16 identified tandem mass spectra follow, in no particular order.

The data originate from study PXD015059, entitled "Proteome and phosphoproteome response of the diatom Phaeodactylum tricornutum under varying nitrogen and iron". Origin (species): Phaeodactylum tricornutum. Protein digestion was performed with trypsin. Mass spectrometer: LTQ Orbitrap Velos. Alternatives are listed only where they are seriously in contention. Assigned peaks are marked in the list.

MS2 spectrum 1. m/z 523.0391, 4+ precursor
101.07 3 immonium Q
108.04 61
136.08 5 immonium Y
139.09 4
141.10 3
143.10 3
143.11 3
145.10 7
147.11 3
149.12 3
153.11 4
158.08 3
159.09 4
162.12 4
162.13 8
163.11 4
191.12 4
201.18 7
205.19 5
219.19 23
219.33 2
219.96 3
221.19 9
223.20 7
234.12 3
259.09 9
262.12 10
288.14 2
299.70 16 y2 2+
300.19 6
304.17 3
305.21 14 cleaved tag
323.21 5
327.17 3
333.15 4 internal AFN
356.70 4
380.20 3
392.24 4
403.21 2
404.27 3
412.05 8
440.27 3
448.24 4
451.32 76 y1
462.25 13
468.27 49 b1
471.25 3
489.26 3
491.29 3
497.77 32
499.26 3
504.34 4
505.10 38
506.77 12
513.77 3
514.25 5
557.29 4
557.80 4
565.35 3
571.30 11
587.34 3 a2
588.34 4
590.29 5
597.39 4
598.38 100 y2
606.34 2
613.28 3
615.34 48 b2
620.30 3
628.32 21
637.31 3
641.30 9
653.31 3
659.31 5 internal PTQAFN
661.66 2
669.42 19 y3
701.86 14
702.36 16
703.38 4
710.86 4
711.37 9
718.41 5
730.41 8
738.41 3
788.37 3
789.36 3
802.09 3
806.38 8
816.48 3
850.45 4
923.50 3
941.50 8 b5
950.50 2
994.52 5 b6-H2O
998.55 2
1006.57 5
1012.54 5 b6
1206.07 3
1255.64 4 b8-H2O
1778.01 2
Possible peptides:
  (+304.21)-YFPTQAFNFAFK(+304.21)	almost certain
Calculated mass: 2088.1294 Da; Explained intensity: 40%; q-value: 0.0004

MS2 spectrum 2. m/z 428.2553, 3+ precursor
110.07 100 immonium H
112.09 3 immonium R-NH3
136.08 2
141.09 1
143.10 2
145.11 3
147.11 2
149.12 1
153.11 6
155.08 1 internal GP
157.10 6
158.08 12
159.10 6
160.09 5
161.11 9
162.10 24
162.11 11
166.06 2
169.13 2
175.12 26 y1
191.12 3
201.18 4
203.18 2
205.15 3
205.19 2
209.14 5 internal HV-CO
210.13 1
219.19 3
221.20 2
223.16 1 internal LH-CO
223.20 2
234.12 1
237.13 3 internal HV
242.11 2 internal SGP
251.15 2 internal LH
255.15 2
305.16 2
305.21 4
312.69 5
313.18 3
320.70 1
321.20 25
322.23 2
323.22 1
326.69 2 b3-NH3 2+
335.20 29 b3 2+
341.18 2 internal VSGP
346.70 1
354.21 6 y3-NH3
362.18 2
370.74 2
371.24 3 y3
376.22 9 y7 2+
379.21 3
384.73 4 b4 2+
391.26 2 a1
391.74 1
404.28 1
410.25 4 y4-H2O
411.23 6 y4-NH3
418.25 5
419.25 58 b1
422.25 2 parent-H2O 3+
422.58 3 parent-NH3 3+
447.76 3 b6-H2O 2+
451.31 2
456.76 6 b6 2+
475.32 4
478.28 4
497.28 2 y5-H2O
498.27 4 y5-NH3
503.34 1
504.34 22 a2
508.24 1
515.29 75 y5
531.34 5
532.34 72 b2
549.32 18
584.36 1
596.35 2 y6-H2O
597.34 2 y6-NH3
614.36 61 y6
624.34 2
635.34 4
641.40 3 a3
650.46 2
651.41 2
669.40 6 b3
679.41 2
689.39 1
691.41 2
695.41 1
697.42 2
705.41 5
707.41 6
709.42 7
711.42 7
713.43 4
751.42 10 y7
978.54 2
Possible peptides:
  (+304.21)-NLHVSGPVR	almost certain
Calculated mass: 1281.7460 Da; Explained intensity: 68%; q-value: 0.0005

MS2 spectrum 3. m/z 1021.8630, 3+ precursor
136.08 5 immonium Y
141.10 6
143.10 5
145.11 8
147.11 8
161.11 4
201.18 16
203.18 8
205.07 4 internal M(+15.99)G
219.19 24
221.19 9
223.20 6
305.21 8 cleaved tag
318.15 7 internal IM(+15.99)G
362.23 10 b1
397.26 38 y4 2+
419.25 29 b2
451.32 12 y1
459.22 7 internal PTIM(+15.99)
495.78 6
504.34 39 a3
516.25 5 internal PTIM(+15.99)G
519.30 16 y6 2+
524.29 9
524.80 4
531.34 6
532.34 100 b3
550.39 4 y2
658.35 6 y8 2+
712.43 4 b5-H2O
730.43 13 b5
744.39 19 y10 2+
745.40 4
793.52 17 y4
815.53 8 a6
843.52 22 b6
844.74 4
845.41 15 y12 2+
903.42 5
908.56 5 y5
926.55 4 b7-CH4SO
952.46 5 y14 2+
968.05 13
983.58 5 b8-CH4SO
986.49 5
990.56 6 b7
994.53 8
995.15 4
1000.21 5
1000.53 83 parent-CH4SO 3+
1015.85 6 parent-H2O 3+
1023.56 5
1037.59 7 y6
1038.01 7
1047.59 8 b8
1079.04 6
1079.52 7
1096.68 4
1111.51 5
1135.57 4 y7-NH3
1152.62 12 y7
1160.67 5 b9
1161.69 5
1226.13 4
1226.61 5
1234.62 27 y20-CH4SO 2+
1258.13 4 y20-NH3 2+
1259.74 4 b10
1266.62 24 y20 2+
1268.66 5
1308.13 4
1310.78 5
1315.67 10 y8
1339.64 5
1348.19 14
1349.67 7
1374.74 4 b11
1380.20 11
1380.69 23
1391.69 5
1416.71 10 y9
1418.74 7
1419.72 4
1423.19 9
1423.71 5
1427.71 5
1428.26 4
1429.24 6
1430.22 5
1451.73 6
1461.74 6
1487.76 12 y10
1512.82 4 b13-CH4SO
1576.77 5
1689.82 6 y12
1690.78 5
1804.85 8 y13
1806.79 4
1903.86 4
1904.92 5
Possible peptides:
  (+304.21)-GGIPTIM(+15.99)GLVDSDATYDEDSRVK(+304.21)	almost certain
Calculated mass: 3062.5692 Da; Explained intensity: 64%; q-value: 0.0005

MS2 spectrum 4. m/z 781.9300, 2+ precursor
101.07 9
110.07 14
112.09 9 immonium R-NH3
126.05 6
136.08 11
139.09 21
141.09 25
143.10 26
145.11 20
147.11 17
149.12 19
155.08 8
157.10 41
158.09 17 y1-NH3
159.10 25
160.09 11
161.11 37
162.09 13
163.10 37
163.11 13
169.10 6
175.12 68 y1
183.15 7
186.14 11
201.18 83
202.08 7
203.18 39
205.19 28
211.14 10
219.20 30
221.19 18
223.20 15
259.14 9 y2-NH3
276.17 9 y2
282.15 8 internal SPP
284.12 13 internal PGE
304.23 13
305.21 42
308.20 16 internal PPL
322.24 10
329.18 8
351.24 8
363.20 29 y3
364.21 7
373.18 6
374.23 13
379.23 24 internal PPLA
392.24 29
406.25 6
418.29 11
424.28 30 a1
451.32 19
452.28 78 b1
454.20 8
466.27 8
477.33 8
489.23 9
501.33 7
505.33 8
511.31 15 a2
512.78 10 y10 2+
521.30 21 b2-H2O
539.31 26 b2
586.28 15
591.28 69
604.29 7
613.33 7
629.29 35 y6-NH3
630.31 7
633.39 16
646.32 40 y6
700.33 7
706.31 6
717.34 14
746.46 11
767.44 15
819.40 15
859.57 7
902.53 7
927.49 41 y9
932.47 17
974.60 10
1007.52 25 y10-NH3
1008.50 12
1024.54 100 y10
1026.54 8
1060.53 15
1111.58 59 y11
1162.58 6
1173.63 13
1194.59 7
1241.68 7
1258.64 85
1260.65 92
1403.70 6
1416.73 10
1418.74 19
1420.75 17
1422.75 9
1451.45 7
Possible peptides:
  (+304.21)-FSPPLAPGESTR	almost certain
Calculated mass: 1561.8407 Da; Explained intensity: 33%; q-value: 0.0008

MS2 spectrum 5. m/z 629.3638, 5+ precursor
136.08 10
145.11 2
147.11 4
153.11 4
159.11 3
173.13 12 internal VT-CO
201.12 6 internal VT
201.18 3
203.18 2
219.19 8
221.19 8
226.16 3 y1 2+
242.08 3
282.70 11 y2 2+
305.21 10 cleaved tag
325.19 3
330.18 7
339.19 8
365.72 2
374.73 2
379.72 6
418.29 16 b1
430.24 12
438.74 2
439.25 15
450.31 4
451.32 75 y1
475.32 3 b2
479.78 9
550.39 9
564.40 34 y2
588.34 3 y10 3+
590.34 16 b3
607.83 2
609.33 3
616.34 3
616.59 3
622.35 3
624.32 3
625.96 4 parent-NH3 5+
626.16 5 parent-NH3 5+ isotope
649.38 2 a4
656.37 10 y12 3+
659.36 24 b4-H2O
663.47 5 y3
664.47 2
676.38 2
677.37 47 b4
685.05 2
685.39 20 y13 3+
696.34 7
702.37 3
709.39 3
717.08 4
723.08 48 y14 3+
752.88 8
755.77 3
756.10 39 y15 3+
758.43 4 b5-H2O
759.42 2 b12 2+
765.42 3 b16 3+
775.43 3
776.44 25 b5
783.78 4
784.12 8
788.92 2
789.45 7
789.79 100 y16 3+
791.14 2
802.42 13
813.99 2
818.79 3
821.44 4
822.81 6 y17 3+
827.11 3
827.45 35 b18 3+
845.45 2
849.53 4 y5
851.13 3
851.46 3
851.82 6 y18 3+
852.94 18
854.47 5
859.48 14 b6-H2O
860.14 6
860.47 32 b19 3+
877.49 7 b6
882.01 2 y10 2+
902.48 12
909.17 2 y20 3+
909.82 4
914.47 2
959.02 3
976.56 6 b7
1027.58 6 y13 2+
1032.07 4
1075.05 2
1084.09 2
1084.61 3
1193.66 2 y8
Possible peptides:
  (+304.21)-IGDSVTVISGFHK(+304.21)NETGEVLK(+304.21)	almost certain
Calculated mass: 3141.7802 Da; Explained intensity: 68%; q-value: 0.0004

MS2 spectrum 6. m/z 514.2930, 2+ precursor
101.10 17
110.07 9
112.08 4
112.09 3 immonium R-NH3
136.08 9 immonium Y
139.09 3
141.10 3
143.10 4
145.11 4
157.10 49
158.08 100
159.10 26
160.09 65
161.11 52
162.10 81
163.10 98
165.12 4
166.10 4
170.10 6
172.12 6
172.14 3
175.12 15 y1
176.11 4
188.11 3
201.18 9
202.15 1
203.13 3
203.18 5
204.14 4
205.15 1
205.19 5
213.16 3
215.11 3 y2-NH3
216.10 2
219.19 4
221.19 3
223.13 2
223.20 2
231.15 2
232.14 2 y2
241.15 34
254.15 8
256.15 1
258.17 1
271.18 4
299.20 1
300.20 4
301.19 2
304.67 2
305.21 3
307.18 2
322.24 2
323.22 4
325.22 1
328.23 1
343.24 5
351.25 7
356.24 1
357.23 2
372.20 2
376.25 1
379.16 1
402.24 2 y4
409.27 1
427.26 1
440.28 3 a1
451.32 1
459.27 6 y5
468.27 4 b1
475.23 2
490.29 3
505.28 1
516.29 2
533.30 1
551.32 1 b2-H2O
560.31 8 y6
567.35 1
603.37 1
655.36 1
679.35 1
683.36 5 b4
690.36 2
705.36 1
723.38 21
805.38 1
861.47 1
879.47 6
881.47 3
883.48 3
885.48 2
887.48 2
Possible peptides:
  (+304.21)-YTGGIGR	highly likely
Calculated mass: 1026.5765 Da; Explained intensity: 8%; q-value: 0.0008

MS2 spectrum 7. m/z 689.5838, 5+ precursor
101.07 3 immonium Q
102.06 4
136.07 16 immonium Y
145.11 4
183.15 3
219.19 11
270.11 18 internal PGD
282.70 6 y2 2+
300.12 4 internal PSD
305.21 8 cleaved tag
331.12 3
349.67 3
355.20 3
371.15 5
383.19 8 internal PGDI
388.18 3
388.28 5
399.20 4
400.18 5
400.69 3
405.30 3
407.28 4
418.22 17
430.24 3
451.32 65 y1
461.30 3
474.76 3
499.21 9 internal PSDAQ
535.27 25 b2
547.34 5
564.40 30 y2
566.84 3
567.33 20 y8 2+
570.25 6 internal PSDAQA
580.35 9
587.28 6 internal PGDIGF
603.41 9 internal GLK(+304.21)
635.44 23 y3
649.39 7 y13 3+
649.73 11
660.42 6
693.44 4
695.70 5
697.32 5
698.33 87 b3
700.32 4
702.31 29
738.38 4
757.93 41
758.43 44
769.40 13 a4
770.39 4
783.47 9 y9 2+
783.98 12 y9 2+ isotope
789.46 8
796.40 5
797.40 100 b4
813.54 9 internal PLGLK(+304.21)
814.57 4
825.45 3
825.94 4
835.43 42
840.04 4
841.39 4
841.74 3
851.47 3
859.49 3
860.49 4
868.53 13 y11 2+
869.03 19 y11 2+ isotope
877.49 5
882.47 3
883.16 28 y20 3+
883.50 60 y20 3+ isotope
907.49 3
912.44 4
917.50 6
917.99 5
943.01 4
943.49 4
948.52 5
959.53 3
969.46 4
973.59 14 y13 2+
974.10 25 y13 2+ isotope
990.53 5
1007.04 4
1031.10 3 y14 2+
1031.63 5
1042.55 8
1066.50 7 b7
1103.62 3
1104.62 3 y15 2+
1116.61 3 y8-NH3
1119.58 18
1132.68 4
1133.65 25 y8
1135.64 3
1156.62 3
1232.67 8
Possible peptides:
  (+304.21)-DDYVPGDIGFDPLGLK(+304.21)PSDAQALK(+304.21)	almost certain
Calculated mass: 3442.8752 Da; Explained intensity: 60%; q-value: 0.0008

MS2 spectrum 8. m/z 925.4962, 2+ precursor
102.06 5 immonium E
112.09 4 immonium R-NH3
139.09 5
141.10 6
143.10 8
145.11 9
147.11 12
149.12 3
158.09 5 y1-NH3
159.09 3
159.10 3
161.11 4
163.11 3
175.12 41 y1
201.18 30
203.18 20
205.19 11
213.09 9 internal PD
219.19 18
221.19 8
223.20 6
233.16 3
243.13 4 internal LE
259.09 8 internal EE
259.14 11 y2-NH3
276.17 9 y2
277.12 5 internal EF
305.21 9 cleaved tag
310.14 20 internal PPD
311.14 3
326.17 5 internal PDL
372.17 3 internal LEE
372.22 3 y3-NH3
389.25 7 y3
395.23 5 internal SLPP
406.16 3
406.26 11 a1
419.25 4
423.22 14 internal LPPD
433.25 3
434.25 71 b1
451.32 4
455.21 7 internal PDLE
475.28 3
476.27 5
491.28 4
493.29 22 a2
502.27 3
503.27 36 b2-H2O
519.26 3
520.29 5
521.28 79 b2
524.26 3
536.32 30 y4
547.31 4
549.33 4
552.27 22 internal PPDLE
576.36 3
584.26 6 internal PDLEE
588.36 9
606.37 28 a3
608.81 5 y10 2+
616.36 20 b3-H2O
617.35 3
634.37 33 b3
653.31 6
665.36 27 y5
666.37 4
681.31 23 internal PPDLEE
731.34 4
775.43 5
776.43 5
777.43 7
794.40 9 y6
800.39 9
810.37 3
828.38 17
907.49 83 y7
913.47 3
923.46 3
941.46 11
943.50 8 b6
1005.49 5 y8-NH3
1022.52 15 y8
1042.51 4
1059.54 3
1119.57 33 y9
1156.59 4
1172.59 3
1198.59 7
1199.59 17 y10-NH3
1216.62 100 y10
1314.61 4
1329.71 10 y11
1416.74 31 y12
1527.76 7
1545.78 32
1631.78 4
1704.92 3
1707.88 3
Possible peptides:
  (+304.21)-ESLPPDLEEFITR	almost certain
Calculated mass: 1848.9776 Da; Explained intensity: 71%; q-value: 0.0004

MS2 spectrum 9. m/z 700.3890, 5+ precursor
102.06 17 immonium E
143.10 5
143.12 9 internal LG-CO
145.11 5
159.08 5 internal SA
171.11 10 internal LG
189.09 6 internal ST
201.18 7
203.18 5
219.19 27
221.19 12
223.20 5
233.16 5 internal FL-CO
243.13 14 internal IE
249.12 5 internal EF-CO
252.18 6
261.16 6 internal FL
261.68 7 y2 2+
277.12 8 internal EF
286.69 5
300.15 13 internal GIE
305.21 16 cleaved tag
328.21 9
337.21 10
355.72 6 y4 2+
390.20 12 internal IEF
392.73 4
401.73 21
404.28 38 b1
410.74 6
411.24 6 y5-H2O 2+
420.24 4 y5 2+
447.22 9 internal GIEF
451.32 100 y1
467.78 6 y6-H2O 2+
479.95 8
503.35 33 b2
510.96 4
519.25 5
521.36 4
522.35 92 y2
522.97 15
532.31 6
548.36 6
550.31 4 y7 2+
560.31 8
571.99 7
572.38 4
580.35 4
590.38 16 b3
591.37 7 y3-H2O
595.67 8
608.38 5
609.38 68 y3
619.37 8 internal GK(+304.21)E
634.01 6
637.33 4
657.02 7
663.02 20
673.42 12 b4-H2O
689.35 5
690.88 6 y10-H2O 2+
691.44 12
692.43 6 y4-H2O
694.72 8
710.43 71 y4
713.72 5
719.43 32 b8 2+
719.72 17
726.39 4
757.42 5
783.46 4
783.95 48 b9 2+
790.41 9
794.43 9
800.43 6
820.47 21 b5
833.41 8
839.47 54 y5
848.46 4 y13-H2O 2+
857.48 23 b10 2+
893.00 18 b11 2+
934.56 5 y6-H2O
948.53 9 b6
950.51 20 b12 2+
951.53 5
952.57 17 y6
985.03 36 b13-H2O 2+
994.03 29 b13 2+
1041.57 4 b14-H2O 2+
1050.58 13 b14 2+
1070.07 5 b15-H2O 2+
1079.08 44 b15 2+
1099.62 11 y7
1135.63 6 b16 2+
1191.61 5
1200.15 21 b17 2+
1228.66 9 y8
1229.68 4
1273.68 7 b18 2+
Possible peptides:
  (+304.21)-VVSTEQGK(+304.21)EFADSLGIEFLETSAK(+304.21)	almost certain
Calculated mass: 3496.9069 Da; Explained intensity: 75%; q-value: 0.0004

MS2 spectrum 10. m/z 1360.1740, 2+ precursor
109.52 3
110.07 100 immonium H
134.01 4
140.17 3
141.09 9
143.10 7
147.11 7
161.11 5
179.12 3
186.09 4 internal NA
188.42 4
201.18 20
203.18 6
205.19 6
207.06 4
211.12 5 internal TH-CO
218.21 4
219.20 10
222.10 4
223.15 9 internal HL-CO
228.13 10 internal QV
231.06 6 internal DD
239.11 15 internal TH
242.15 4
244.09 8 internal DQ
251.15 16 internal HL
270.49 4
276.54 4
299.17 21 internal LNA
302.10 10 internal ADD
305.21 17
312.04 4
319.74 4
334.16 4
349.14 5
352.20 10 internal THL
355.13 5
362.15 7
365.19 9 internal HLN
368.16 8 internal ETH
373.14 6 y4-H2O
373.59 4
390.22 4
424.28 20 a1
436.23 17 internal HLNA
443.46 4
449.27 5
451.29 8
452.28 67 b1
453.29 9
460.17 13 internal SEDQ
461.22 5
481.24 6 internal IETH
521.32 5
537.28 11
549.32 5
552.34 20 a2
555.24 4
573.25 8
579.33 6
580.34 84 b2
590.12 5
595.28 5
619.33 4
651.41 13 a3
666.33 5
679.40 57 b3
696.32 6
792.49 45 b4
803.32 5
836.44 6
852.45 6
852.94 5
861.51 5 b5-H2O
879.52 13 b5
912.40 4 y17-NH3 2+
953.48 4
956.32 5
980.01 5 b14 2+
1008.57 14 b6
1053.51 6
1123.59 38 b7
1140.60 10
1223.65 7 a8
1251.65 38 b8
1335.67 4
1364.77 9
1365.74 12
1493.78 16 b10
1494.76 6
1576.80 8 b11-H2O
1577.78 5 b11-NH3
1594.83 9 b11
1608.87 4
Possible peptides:
  (+304.21)-FQVLSEDQIETHLNAIADDADA	almost certain
Calculated mass: 2718.3291 Da; Explained intensity: 68%; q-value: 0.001

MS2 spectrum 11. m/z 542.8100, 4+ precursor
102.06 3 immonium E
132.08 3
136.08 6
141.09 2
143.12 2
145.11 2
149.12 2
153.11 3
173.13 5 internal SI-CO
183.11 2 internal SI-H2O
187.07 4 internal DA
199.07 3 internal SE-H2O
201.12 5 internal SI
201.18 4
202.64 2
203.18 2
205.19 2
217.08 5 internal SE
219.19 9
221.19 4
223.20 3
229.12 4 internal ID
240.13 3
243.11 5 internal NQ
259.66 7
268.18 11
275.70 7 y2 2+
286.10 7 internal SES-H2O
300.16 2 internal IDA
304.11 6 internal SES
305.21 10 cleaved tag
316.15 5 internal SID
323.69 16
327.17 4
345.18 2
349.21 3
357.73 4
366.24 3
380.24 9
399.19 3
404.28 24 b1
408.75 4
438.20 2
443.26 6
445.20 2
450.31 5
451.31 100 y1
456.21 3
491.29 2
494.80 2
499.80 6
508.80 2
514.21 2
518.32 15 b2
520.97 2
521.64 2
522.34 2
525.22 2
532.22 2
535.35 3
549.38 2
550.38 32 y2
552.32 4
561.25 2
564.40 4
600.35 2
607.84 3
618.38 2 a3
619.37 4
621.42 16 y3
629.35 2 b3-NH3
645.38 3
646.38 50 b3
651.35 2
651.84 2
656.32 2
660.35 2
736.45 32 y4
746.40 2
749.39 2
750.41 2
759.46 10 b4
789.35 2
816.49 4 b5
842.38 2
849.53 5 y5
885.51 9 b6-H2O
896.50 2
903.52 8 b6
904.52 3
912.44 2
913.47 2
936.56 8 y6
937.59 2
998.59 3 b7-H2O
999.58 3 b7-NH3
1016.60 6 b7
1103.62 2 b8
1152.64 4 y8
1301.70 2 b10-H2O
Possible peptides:
  (+304.21)-VNQIGSISESIDAVK(+304.21)	almost certain
Calculated mass: 2167.2310 Da; Explained intensity: 65%; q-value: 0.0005

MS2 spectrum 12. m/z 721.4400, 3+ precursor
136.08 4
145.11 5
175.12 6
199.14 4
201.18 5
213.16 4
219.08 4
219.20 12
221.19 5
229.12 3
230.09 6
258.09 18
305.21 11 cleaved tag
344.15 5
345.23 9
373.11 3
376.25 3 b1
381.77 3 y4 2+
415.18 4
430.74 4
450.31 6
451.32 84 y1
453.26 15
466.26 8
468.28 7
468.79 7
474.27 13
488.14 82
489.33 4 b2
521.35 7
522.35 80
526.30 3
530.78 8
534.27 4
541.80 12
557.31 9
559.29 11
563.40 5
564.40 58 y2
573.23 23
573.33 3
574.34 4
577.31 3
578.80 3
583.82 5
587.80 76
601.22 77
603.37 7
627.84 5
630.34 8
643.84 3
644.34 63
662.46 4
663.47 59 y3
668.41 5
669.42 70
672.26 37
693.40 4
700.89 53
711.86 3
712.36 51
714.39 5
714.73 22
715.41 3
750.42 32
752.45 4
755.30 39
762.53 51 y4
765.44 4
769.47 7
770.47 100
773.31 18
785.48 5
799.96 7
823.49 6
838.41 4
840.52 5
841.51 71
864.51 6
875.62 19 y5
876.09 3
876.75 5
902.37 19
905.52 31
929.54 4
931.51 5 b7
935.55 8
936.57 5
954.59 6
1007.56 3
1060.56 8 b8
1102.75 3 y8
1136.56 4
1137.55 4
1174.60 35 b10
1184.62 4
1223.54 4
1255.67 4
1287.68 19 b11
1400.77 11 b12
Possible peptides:
  (+304.21)-ALGAENAEGGLLVVIK(+304.21)	almost certain
Calculated mass: 2161.2932 Da; Explained intensity: 22%; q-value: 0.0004

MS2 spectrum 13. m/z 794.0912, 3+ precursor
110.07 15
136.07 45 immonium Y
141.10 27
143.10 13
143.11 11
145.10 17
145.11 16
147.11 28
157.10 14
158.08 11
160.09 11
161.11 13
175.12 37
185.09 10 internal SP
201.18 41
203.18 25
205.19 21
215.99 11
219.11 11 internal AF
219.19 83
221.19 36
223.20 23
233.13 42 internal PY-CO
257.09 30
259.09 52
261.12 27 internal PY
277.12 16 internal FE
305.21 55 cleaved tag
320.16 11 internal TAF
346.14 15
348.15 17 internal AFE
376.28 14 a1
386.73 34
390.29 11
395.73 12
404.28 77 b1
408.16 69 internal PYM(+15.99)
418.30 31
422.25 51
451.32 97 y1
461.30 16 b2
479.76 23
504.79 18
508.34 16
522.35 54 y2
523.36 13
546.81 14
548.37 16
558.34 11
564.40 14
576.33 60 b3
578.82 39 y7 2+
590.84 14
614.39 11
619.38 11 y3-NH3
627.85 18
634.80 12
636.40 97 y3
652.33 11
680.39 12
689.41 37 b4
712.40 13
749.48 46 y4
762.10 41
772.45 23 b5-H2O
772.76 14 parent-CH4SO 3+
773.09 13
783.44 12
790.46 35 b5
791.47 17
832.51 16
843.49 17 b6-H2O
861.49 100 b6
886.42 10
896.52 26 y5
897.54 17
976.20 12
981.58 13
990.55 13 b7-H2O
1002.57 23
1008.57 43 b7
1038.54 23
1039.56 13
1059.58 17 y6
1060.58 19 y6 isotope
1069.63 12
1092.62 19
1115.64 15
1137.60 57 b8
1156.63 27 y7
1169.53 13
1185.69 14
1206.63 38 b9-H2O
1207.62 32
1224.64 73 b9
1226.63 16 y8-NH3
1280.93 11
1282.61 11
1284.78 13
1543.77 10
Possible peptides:
  (+304.21)-VGDITAFESPYM(+15.99)INAK(+304.21)	almost certain
Calculated mass: 2379.2606 Da; Explained intensity: 52%; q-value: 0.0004

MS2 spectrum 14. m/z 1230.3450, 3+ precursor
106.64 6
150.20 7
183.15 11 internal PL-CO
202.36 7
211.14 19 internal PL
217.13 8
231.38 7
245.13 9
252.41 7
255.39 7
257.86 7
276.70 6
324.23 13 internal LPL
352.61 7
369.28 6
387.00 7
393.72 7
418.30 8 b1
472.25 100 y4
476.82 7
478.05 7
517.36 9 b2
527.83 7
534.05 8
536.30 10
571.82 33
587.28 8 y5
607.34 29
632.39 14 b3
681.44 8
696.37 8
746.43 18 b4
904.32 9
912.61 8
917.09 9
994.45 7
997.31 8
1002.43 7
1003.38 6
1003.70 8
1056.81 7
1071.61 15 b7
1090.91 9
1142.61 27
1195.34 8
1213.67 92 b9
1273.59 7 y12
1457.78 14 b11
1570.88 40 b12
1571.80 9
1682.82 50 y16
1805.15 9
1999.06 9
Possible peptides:
  (+304.21)-LVDNPLDAAPFLPLLLPALQTNAESIADPEAR	highly likely
Calculated mass: 3688.0030 Da; Explained intensity: 54%; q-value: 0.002

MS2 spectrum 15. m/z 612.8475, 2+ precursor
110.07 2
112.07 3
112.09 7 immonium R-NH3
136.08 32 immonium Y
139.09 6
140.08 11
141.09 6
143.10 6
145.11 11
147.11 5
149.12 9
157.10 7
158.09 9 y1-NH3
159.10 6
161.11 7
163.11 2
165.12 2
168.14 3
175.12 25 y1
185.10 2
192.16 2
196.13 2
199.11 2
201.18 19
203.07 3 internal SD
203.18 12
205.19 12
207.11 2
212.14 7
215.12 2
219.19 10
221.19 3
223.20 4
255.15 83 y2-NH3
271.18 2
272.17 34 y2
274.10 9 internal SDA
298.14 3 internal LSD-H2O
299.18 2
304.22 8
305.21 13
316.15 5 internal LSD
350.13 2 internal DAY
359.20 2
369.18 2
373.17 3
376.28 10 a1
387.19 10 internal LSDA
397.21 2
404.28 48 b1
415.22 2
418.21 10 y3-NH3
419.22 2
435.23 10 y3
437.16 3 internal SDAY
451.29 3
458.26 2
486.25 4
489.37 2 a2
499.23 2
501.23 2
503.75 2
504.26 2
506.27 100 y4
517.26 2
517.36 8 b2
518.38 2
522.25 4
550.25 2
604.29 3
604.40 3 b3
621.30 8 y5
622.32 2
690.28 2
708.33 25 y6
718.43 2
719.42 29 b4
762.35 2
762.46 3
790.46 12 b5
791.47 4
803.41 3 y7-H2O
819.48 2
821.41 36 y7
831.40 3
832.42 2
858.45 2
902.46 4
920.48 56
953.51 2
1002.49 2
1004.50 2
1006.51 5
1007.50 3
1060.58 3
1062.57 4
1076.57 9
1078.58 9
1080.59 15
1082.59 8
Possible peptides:
  (+304.21)-VLSDAYPR	almost certain
Calculated mass: 1223.6817 Da; Explained intensity: 58%; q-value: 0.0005

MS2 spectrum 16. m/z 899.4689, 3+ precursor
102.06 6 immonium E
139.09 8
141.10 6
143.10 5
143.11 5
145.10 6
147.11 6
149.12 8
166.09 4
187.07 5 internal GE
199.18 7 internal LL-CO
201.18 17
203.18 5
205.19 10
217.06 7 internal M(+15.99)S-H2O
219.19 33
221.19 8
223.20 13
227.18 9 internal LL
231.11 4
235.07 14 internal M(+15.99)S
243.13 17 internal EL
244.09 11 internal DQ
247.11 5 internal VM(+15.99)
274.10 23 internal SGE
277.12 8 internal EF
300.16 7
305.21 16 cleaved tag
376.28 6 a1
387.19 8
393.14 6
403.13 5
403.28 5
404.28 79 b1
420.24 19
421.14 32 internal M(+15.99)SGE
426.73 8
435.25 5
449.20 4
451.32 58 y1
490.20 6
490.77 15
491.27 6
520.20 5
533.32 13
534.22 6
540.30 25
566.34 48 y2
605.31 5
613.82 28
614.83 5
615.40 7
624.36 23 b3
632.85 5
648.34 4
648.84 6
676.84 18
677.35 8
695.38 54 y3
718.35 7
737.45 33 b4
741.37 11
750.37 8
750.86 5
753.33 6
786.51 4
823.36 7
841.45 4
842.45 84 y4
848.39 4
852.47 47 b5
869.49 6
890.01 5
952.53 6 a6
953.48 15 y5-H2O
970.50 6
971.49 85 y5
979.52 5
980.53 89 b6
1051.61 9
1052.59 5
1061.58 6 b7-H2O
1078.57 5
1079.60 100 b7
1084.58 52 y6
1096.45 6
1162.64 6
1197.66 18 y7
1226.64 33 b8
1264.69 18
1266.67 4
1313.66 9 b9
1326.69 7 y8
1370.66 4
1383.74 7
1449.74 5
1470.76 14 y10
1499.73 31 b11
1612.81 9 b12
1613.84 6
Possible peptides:
  (+304.21)-VYGLDQVM(+15.99)SGELLEFEDK(+304.21)	almost certain
Calculated mass: 2695.3876 Da; Explained intensity: 67%; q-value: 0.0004